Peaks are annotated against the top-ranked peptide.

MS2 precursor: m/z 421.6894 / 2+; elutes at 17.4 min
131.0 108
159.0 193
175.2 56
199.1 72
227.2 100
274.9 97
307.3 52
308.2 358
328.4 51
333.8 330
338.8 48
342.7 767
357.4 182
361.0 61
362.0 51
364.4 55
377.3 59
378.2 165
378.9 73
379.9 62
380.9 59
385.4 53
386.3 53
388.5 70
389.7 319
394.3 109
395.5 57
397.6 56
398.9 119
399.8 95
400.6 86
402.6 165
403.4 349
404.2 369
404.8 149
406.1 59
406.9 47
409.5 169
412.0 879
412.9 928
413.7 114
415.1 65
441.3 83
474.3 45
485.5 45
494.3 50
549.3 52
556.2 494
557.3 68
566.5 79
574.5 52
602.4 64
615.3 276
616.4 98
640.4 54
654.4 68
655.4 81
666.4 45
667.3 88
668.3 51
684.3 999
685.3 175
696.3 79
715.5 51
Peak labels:
| m/z | ion |
|---|---|
| 131.0 | a2 |
| 159.0 | b2 |
| 342.7 | y5^2 |
| 378.2 | y6^2 |
| 412.9 | precursor-18^2 |
| 441.3 | y3 |
| 549.3 | b5 |
| 556.2 | y4 |
| 557.3 | y4 isotope |
| 666.4 | y5-18 |
| 667.3 | y5-17 |
| 684.3 | y5 |
| 685.3 | y5 isotope |
| 696.3 | b6 |
Peptide call: SAQDFM(+15.99)K
ID confidence: almost certain, 99%
Modifications: oxidation on M6
Formula: C35H55N9O13S
Calculated mass: 841.3640 Da
Precursor error: +0.3 ppm
Explained intensity: 41%
Bonds covered: 6 of 6
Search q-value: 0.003
Observed mass: 841.364 Da

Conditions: The sample was digested using trypsin. Measured on LTQ Orbitrap Velos (CID). Fragment masses are of low resolution, good to about 0.5 m/z.